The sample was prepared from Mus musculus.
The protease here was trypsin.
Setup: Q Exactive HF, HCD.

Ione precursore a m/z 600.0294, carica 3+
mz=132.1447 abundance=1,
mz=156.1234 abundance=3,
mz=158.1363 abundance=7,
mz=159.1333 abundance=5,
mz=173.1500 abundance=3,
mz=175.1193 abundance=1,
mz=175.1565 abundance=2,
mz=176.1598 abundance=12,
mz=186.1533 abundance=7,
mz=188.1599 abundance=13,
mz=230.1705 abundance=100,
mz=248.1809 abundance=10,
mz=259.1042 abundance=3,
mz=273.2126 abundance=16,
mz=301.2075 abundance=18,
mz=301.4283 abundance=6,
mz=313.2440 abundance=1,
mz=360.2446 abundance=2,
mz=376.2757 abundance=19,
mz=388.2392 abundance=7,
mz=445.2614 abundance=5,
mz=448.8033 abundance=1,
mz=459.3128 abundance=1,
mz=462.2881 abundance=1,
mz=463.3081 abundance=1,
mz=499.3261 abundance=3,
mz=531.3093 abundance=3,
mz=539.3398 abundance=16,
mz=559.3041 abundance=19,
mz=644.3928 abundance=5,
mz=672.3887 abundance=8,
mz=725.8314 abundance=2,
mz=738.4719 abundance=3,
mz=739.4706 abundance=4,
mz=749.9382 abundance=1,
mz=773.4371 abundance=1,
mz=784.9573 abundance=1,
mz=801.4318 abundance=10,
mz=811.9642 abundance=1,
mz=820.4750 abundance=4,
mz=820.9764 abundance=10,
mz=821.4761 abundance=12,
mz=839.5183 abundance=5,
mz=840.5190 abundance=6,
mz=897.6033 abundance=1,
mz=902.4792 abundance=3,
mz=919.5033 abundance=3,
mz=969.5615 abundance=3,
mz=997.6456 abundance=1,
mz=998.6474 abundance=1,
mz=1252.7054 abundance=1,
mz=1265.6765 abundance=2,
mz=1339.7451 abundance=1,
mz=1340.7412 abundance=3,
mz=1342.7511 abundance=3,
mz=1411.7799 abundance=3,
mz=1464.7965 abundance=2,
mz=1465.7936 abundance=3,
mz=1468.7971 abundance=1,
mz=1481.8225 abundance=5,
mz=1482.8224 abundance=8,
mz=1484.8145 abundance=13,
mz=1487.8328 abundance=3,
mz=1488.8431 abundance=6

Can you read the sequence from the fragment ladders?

The precursor is at m/z 600.0294, its charge is 3+, and its neutral mass is 1797.066 Da.

From a start of water plus a proton (19.018), the y ions read from the C-terminal end:
y1 376.2757: +357.2579 = K(+229.16)
y2 539.3398: +163.0641 = Y
y4 997.6456: +458.3058 = a gap that fits K(+229.16) + T (order open)
Delta mass, final y ion to intact peptide (MH+): 800.43 = residues not identified by this step

The b ladder begins at 1.007 (a proton) and is read from the N-terminus:
b1 301.2075: +300.2002 = A with the terminal +229.16
b2 388.2392: +87.0317 = S
b3 445.2614: +57.0222 = G
b4 559.3041: +114.0427 = N
b5 672.3887: +113.0846 = L/I
b6 801.4318: +129.0431 = E
b7 902.4792: +101.0474 = T
Step from the final b ion to the whole peptide (MH+ - H2O): 877.58 = residues not identified by this step

From b 902.4792, y 539.3398 and the neutral mass: 357.26 = K(+229.16)

Matched to [TMT6plex]-ASGNLETK[TMT6plex]YK[TMT6plex], 1797.060 Da calc. Caveat: nothing in these steps tells L from I.

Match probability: 0.99
Fragment ions: 230.1705 intact tag; 559.3041 b4; 376.2757 y1; 301.2075 b1; 539.3398 y2; 273.2126 a1; 801.4318 b6; 672.3887 b5; 388.2392 b2; 644.3928 a5; 445.2614 b3; 531.3093 a4; 902.4792 b7; 499.3261 y4^2; 259.1042 SGN internal; 360.2446 a2; 998.6474 y4 13C; 773.4371 a6; 997.6456 y4; 448.8033 y3^2